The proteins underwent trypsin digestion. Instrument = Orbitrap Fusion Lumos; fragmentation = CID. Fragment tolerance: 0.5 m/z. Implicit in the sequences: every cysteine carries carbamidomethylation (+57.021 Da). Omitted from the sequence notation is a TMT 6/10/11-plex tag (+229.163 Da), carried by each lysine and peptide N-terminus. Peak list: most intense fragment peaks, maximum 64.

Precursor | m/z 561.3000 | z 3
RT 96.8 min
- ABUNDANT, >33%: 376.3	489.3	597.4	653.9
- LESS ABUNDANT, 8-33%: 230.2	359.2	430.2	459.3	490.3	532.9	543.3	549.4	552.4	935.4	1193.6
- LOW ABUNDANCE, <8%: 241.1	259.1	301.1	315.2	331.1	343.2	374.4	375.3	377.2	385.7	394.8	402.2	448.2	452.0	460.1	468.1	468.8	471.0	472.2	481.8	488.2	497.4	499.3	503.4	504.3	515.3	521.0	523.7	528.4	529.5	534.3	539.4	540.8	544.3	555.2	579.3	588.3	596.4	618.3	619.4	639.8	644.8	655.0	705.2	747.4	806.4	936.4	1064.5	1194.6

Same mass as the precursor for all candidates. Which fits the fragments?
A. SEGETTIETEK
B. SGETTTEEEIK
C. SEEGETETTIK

B
Looking at matched b and y ions, we get 2 for A, 13 for B and 3 for C.

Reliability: 99%
Matched peaks: 359.2 -> y1-NH3, 376.3 -> y1, 377.2 -> y1 iso1, 394.8 -> b6-H2O(2+), 430.2 -> y5-NH3(2+) or y5-H2O(2+), 459.3 -> b7-H2O(2+), 489.3 -> y2, 490.3 -> y2 iso1, 523.7 -> b8-H2O(2+), 532.9 -> b8(2+), 588.3 -> b9-H2O(2+), 597.4 -> b9(2+), 618.3 -> y3, 619.4 -> y3 iso1, 644.8 -> b10-H2O(2+), 653.9 -> b10(2+), 705.2 -> b5, 747.4 -> y4, 806.4 -> b6, 935.4 -> b7, 936.4 -> b7 iso1, 1064.5 -> b8, 1193.6 -> b9, 1194.6 -> b9 iso1